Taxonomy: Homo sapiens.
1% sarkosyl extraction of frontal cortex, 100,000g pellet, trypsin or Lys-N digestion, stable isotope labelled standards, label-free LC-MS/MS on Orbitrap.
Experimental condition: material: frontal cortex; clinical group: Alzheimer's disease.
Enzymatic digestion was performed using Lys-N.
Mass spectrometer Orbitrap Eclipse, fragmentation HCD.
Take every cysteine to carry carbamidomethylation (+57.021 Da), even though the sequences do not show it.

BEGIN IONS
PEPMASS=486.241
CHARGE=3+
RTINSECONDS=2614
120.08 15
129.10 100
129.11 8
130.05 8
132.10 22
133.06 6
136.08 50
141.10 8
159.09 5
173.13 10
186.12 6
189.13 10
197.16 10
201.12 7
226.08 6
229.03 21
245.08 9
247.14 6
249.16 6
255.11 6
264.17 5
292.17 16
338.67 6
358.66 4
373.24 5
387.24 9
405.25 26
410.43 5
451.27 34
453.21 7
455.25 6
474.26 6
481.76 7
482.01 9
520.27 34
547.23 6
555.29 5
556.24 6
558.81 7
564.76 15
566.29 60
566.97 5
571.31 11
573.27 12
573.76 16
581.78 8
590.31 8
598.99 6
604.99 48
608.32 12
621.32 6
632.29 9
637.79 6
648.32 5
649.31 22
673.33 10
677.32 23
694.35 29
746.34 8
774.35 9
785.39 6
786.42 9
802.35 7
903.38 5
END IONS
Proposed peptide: KYIDENQDRYI (confidence 99%)
PTMs: none
Explained intensity: 45%
Backbone bonds with an ion: 9 of 10
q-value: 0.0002
Source protein: Cytosolic non-specific dipeptidase (CNDP2, Q96KP4)
Taxon: Homo sapiens
Precursor neutral mass: 1455.701 Da
Matched peaks: {"132.10": "y1", "451.27": "y3", "566.29": "y4", "694.35": "y5", "292.17": "b2", "405.25": "b3", "520.27": "b4", "649.31": "b5", "581.78": "b9^2", "677.32": "y5-NH3", "338.67": "y5-H2O^2", "387.24": "b3-H2O", "632.29": "b5-NH3", "746.34": "b6-NH3", "573.27": "b9-NH3^2", "264.17": "a2", "621.32": "a5", "245.08": "DE internal", "129.11": "immonium R", "136.08": "immonium Y"}